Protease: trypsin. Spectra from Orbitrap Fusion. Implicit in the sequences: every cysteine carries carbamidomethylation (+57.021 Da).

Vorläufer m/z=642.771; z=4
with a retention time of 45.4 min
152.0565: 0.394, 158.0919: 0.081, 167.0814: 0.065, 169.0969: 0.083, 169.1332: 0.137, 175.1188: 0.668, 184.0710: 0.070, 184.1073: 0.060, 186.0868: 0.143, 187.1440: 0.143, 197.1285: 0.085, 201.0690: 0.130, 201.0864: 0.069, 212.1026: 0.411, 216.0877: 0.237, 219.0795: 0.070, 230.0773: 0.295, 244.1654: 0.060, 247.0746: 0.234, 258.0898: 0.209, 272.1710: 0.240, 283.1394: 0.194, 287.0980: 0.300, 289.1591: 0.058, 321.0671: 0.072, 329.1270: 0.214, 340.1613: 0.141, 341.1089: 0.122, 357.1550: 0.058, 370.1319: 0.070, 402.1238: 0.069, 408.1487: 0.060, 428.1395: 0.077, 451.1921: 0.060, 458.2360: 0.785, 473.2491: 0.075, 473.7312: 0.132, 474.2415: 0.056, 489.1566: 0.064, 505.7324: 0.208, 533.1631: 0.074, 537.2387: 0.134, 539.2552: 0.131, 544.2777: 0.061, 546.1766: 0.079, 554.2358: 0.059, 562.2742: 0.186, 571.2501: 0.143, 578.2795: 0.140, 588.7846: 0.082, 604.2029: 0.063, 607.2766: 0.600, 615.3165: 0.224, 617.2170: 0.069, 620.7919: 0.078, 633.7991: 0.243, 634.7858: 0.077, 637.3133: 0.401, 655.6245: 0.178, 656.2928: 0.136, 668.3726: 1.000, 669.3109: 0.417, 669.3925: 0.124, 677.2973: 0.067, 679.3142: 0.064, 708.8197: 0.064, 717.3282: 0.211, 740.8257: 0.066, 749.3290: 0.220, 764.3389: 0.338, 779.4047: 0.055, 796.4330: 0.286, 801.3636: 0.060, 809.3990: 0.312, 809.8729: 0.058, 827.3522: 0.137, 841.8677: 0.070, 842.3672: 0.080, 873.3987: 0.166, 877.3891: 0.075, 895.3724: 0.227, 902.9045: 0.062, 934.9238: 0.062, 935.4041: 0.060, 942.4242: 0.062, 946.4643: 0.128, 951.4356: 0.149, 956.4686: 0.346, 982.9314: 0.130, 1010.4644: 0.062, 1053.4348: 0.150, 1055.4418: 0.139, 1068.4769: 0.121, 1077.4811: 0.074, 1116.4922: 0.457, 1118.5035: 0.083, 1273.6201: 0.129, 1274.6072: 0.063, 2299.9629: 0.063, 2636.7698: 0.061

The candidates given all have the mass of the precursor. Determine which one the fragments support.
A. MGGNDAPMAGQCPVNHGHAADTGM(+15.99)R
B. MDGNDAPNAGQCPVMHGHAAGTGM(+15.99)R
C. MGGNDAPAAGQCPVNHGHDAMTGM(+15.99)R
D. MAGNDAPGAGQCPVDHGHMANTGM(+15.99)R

Answer: B
Count the b and y ions that match: 2 for A, 18 for B, 1 for C and 1 for D.

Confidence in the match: 0.99
Annotation: 175.1188 y1, 537.2387 y5, 679.3142 y7, 340.1613 y7^2+, 873.3987 y9, 1010.4644 y10, 505.7324 y10^2+, 571.2501 y11^2+, 620.7919 y12^2+, 669.3109 y13^2+, 749.3290 y14^2+, 841.8677 y16^2+, 877.3891 y17^2+, 982.9314 y19^2+, 655.6245 y19^3+, 247.0746 b2, 533.1631 b5, 604.2029 b6, 158.0919 y1-NH3, 473.2491 y5-CH4SO, 615.3165 y7-CH4SO, 809.3990 y9-CH4SO, 946.4643 y10-CH4SO, 473.7312 y10-CH4SO^2+, 539.2552 y11-CH4SO^2+, 588.7846 y12-CH4SO^2+, 1273.6201 y13-CH4SO, 637.3133 y13-CH4SO^2+, 717.3282 y14-CH4SO^2+, 740.8257 y14-NH3^2+, 809.8729 y16-CH4SO^2+, 219.0795 a2, 283.1394 internal APN, 287.0980 internal DGN, 402.1238 internal DGND, 842.3672 y16^2+ iso1
Looks chimeric with: APCCQPLPGER (2+), giving 169.0969 b2, 329.1270 b3, 458.2360 y4, 489.1566 b4, 617.2170 b5, 668.3726 y6, 796.4330 y7, 827.3522 b7, 1116.4922 y9